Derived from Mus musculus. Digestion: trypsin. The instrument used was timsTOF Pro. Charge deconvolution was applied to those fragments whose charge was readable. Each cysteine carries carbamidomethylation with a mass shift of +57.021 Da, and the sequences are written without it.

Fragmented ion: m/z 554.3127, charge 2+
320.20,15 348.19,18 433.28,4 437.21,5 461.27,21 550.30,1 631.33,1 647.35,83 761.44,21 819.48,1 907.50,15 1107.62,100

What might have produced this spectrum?
1. K[+72.0211]FLPLFDR [0.90]

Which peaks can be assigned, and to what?
y3+ at 437.21 | y4+ at 550.30 | y5+ at 647.35 | y7+ at 907.50 | b2+ at 348.19 | b3+ at 461.27 | a2+ at 320.20 | a3+ at 433.28 | precursor+ at 1107.62

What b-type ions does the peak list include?
b2 and b3.

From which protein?
10 kDa heat shock protein, mitochondrial (Hspe1, Q64433), residues 8 to 15.

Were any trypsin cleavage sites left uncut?
It has none.